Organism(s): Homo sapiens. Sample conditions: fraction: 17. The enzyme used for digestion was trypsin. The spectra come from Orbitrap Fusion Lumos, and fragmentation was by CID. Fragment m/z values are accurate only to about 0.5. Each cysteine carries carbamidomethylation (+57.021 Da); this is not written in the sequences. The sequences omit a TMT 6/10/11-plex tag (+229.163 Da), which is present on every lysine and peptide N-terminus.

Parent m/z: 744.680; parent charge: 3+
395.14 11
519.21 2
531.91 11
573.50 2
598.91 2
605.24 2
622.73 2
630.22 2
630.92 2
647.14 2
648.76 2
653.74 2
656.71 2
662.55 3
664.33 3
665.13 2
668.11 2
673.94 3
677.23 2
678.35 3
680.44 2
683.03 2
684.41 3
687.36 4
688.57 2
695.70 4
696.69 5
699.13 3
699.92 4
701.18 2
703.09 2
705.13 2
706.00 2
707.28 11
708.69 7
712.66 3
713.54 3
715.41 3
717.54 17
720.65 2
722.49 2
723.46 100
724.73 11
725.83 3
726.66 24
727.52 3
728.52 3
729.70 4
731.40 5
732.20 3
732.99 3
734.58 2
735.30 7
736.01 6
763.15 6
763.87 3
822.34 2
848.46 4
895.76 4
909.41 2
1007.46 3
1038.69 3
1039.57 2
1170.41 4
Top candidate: KSDASDM(ox)NSDTSPSCR (strong)
Elemental formula: C81[13C]8H148N24[15N]2O36S2
Calculated mass: 2231.0200 Da
Matched intensity: 13%
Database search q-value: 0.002
Observed mass: 2231.018 Da
Residues whose order the peaks leave open: K1-D3, A4-D6, M7-N8, T11-S12, P13-R16
Annotation: 395.14: b3++ | 519.21: y4+ | 531.91: b6++ | 662.55: b8++ | 706.00: b9++ | 707.28: y6+ | 909.41: y8+ | 1170.41: y10+